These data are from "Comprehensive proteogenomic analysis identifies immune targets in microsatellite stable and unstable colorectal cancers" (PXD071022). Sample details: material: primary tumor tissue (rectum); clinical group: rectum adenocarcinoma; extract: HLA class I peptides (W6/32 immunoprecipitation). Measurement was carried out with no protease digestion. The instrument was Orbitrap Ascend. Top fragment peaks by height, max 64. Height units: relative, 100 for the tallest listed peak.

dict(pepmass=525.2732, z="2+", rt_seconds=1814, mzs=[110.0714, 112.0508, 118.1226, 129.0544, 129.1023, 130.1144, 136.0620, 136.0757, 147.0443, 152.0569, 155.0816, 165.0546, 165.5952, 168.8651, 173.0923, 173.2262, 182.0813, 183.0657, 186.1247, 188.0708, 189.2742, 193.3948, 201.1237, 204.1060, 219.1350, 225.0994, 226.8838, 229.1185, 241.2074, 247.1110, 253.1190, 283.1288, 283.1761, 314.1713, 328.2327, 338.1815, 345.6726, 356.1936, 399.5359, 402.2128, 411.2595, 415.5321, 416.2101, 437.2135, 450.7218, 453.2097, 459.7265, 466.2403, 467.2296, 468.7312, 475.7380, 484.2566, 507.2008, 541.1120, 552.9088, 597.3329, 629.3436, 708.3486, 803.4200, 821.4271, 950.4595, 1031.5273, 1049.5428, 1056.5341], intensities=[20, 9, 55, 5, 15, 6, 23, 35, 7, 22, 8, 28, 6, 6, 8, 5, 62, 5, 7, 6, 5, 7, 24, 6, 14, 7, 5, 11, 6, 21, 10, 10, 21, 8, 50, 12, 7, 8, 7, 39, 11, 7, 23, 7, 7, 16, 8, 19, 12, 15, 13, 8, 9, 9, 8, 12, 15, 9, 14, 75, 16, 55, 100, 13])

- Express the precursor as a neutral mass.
  Result 1048.532 Da; calc: (m/z − 1.00728) × 2.

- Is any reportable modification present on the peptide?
  No, nothing to report.

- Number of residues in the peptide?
  Residues: 9.

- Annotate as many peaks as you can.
  precursor 1049.5428 | y7 821.4271 | y7-H2O^2+ 402.2128 | a2 201.1237 | b7^2+ 416.2101 | immonium H 110.0714 | y4-H2O 466.2403 | b4 453.2097 | y2 219.1350 | y7-H2O 803.4200 | y8^2+ 475.7380 | y4-NH3 467.2296 | y3-H2O 338.1815 | y5 597.3329 | b2 229.1185 | b8^2+ 459.7265 | y3 356.1936 | y4 484.2566 | b8-H2O^2+ 450.7218

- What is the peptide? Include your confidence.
  VESHIQHSL
How sure: 99%
Competing matches: n/a

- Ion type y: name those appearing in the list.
  y2, y3, y4, y5, y7 and y8.

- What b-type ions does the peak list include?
  b2, b4, b7 and b8.

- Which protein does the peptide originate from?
  Zinc finger SWIM domain-containing protein 1 (ZSWIM1, Q9BR11), residues 322 to 330.